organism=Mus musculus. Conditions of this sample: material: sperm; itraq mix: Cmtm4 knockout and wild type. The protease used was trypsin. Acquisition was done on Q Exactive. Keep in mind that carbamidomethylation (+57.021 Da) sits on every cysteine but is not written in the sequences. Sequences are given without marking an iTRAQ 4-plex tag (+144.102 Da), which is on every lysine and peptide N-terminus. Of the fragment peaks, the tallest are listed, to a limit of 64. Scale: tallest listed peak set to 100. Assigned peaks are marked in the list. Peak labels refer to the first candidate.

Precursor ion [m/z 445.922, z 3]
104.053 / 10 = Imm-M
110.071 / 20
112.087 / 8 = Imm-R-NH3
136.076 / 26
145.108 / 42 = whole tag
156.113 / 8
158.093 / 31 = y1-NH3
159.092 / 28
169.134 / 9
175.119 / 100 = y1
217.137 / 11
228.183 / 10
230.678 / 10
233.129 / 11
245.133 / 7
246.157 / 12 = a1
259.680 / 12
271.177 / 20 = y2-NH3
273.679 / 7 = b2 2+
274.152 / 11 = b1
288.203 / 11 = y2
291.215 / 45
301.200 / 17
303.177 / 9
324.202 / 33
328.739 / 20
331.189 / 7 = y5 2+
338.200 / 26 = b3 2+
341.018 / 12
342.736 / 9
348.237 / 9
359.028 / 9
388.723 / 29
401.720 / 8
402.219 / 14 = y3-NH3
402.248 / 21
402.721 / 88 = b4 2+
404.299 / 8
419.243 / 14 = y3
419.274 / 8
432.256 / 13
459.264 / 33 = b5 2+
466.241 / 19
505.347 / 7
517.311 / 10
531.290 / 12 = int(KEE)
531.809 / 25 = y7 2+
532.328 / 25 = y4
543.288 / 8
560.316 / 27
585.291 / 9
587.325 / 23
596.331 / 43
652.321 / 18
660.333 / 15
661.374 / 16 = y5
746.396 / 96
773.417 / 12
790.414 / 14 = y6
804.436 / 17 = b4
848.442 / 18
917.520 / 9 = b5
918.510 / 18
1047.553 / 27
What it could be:
* EKEELMLR	99%
Modifications: only the fixed ones
Chemical formula: C52[13C]6H102N14[15N]2O17S
Calculated monoisotopic mass: 1334.7472 Da
Intensity explained: 42%
Cleavages seen: 7 of 7
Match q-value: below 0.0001
Measured neutral mass: 1334.744 Da
Stretches of unproven order: none